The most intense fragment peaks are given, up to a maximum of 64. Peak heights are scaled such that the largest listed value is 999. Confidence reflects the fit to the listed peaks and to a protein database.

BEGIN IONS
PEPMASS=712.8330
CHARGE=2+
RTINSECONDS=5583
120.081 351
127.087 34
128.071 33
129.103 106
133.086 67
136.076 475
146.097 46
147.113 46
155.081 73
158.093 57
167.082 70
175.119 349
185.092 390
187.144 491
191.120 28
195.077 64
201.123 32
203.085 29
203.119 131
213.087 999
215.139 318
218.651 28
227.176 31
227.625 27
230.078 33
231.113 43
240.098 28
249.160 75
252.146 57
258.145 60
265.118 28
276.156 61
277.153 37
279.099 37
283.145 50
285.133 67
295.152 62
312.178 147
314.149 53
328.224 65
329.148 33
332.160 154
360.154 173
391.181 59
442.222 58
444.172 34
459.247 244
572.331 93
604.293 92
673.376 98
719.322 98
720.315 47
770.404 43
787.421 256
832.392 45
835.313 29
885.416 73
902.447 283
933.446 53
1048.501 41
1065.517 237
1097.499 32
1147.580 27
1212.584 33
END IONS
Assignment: (+26.02)-EGFYDNTIFHR - 90%
PTMs: an acetaldehyde adduct on the N-terminus; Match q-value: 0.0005; Protein match: Peptidyl-prolyl cis-trans isomerase (ppiB, B4F1M7); Location: 33-43; Precursor neutral mass: 1423.651 Da; Order not fixed by the main ion series: E1-G2
Fragment ions:
120.081: imm F
128.071: a1
136.076: imm Y
158.093: y1-NH3
175.119: y1
185.092: a2
187.144: TI-CO internal
195.077: b2-H2O
213.087: b2
215.139: TI internal
230.078: DN internal
279.099: YD internal
285.133: FH internal
295.152: y2-NH3
312.178: y2
332.160: a3
360.154: b3
442.222: y3-NH3
459.247: y3
572.331: y4
673.376: y5
770.404: y6-NH3
787.421: y6
885.416: y7-NH3
902.447: y7
1065.517: y8
1212.584: y9

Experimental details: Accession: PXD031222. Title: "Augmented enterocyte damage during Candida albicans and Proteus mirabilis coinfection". The study covers Candida albicans and Proteus mirabilis HI4320. Experimental condition: strain: HI4320; medium: KBM cell culture medium; treatment: none (unconditioned medium); time: 5 h. enzyme=trypsin. Instrument used: Q Exactive HF.